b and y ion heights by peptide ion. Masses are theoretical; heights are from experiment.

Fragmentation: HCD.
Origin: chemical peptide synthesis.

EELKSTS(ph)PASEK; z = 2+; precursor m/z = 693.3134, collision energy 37
147.113	40	y1
259.092	73	b2
276.155	17	y2
363.187	48	y3
372.177	7	b3
507.729	8	y9²⁺
531.277	100	y5
587.304	15	b5
886.355	31	y8
1014.450	9	y9

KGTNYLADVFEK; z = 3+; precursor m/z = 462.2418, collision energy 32
147.113	22	y1
186.124	4	b2
261.650	2	y4²⁺
276.155	26	y2
287.171	3	b3
401.214	38	b4
423.224	51	y3
522.292	36	y4
564.278	100	b5
637.319	39	y5
677.362	16	b6
708.356	100	y6
748.399	3	b7
821.440	9	y7
863.426	7	b8
984.504	1	y8

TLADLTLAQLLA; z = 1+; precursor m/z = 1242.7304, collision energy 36
215.139	100	b2
286.176	42	b3
401.203	95	b4
514.287	42	b5
615.335	21	b6
728.419	7	b7
799.456	17	b8

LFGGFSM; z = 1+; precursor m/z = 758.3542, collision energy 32
150.058	14	y1
237.090	100	y2
261.160	43	b2
318.181	20	b3
375.203	52	b4
384.159	11	y3
498.202	13	y5
645.270	9	y6

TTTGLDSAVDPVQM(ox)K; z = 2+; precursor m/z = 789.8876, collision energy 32
147.113	13	y1
203.103	13	b2
294.148	20	y2
361.172	9	b4
422.207	16	y3
452.234	2	y8²⁺
474.256	3	b5
553.263	6	y10²⁺
589.283	5	b6
618.328	100	y5
676.315	4	b7
733.355	33	y6
739.364	3	y14²⁺
832.423	24	y7
903.460	11	y8
961.447	5	b10
990.492	24	y9
1105.519	25	y10
1218.604	8	y11
1275.625	9	y12
1376.673	7	y13

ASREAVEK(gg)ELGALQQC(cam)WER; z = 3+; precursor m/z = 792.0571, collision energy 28
159.076	3	b2
175.119	16	y1
304.162	8	y2
372.188	9	b7²⁺
444.220	6	b4
453.698	5	y6²⁺
490.241	10	y3
493.257	14	b8²⁺
510.240	4	y7²⁺
515.257	15	b5
557.778	18	b9²⁺
614.326	77	b6
630.811	9	y10²⁺
642.831	9	b11²⁺
650.271	20	y4
678.349	26	b12²⁺
734.891	27	b13²⁺
743.368	55	b7
778.330	44	y5
798.921	7	b14²⁺
816.402	9	y12²⁺
906.389	78	y6
942.965	7	b16²⁺
985.506	13	b8
1019.473	50	y7
1090.510	26	y8
1114.549	26	b9
1147.531	100	y9
1227.633	12	b10
1260.615	26	y10

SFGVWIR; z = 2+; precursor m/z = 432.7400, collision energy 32
175.119	60	y1
235.108	11	b2
288.203	16	y2
474.282	23	y3
573.351	16	y4
630.372	100	y5

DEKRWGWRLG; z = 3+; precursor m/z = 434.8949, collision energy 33
189.123	4	y2
245.077	5	b2
265.140	3	b4²⁺
345.224	9	y3
465.756	32	y7²⁺
529.804	100	y8²⁺
531.304	11	y4
588.325	15	y5
594.325	21	y9²⁺
774.405	7	y6

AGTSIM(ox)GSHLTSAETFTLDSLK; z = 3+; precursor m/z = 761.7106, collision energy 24
129.066	3	b2
147.113	4	y1
230.114	13	b3
317.146	3	b4
347.229	8	y3
429.692	3	b9²⁺
430.230	4	b5
462.256	12	y4
462.755	2	y8²⁺
536.758	13	b11²⁺
575.340	11	y5
580.274	10	b12²⁺
615.793	5	b13²⁺
676.388	41	y6
680.314	22	b14²⁺
730.838	18	b15²⁺
781.907	3	y14²⁺
823.456	51	y7
825.423	8	y15²⁺
853.933	35	y16²⁺
924.504	54	y8
927.451	100	y17²⁺
971.461	4	b10
983.993	49	y18²⁺
1027.509	59	y19²⁺
1053.546	37	y9
1072.509	9	b11
1078.033	16	y20²⁺
1106.544	10	y21²⁺
1124.583	14	y10
1211.615	30	y11
1230.578	4	b13
1312.663	12	y12
1359.621	3	b14

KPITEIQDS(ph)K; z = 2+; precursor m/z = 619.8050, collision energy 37
147.113	85	y1
226.155	100	b2
339.239	78	b3
569.329	56	b5
1110.508	37	y9